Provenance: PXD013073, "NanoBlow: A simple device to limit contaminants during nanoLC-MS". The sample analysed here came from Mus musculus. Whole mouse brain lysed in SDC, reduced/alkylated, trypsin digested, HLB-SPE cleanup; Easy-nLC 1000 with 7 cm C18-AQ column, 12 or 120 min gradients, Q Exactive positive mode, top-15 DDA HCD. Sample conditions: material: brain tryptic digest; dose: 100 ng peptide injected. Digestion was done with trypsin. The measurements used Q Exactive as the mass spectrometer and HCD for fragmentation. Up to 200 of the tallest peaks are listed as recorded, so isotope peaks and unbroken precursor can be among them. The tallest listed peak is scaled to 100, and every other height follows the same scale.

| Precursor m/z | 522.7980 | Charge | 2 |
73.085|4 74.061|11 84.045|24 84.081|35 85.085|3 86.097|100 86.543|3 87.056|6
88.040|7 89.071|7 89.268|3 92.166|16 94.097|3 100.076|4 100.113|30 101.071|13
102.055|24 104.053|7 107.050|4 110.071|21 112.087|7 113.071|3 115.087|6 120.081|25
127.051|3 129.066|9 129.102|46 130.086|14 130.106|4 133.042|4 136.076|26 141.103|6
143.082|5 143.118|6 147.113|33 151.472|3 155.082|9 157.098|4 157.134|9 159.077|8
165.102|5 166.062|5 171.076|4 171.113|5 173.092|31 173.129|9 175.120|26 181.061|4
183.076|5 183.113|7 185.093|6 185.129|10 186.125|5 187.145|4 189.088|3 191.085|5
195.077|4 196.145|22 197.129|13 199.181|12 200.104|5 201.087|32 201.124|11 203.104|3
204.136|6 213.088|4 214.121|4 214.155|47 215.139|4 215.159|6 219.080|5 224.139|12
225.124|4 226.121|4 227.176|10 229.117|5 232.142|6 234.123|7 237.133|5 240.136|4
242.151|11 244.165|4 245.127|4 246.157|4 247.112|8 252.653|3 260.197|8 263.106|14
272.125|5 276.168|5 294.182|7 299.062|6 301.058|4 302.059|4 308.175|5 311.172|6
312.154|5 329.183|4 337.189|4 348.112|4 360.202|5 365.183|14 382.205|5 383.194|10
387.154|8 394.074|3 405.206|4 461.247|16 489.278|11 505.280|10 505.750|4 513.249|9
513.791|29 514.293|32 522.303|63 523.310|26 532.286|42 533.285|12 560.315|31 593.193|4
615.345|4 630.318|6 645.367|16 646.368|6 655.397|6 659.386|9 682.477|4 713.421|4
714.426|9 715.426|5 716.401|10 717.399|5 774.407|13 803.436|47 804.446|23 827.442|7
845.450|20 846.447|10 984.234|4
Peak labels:
175.120 y1 +R
232.142 y2 +G
360.202 y3 +Q
461.247 y4 +T
532.286 y5 +A
645.367 y6 +I
716.401 y7 +A
803.436 y8 +S
242.151 b2 +QI
329.183 b3 +S
224.139 b2-H2O
225.124 b2-NH3
311.172 b3-H2O
312.154 b3-NH3
382.205 b4-H2O
383.194 b4-NH3
101.071 a1
214.155 a2
513.791 precursor-H2O++
74.061 Imm-T
84.045 Imm-Q-NH3
86.097 Imm-L/I
112.087 Imm-R-NH3
215.159 a2 isotope
514.293 precursor-H2O++ isotope
533.285 y5 isotope
646.368 y6 isotope
717.399 y7 isotope
804.446 y8 isotope
Likeliest peptide: QISAIATQGR - 0.99
Theoretical neutral mass: 1043.5724 Da
Explained intensity: 34%
Cleavages seen: 8 of 9